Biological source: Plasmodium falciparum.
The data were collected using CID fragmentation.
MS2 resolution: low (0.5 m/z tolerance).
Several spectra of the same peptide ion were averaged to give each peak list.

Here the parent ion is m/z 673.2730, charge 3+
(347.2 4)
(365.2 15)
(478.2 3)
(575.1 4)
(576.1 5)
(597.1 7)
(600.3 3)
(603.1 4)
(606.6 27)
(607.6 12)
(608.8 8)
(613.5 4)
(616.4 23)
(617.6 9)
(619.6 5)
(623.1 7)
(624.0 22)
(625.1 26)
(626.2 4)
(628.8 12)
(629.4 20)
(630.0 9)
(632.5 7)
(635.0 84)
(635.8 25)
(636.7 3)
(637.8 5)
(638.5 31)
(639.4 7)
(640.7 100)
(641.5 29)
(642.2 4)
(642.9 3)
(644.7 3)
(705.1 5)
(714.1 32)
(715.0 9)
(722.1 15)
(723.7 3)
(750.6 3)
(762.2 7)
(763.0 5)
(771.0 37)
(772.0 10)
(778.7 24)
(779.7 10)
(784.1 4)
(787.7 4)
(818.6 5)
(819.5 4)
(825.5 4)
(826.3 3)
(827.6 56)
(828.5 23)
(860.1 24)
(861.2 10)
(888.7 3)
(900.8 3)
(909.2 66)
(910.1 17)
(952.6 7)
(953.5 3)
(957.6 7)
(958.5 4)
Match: NSYINPHS[+79.9663]HSMHEC[+57.0215]PK (0.65); alternatively NSYINPHSHS[+79.9663]MHEC[+57.0215]PK (0.30)
These differ only in where the modification sits.
Ions assigned for the first candidate: b3-18 = 347.2, b3 = 365.2, b4 = 478.2, y14^3 = 606.6, y10-98^2 = 616.4, prec-98^3 = 640.7, y11^2 = 714.1, y12-98^2 = 722.1, y12^2 = 771.0, y13^2 = 827.6, y14-98^2 = 860.1, y14^2 = 909.2